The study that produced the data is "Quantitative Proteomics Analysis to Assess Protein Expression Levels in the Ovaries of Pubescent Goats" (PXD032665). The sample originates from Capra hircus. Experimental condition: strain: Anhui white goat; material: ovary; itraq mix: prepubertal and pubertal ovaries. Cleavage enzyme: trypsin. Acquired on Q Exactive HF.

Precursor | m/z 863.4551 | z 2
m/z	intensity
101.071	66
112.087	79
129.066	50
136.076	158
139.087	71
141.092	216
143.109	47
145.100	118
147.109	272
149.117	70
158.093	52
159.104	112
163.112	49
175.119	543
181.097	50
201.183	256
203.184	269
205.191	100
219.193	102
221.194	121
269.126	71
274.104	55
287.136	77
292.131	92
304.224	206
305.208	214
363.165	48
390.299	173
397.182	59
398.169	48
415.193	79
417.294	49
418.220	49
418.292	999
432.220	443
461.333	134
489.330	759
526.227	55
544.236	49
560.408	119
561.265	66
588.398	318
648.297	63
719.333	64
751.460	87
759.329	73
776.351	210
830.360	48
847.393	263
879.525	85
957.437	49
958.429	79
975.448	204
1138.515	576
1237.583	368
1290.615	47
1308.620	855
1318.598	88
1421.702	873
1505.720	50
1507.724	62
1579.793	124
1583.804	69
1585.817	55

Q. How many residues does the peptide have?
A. Residue count: 14.

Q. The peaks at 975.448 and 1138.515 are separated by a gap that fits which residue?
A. The two peaks differ by 163.067; this matches tyrosine (Y), residue mass 163.063.

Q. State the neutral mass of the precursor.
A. 1724.896 Da, from (m/z − 1.00728) × 2.

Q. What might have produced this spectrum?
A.
  [+304.2054]-LAVYQAGASEGAER (prob. 99%)

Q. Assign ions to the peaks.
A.
101.071 → imm Q
112.087 → imm R-NH3
129.066 → internal AG
136.076 → imm Y
158.093 → y1-NH3+
175.119 → y1+
274.104 → internal SEG
287.136 → y2-NH3+
292.131 → internal YQ
363.165 → internal YQA
390.299 → a1+
415.193 → y4-NH3+
418.292 → b1+
432.220 → y4+
461.333 → a2+
489.330 → b2+
544.236 → y5-NH3+
560.408 → a3+
561.265 → y5+
588.398 → b3+
648.297 → y6+
719.333 → y7+
751.460 → b4+
759.329 → y8-NH3+
776.351 → y8+
830.360 → y9-NH3+
847.393 → y9+
879.525 → b5+
957.437 → y10-H2O+
958.429 → y10-NH3+
975.448 → y10+
1138.515 → y11+
1237.583 → y12+
1290.615 → y13-H2O+
1308.620 → y13+

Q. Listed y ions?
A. y1, y4, y5, y6, y7, y8, y9, y10, y11, y12 and y13.

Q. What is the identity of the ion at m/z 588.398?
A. It is b3+ at m/z 588.398: the first 3 residues (LAV), charge 1+.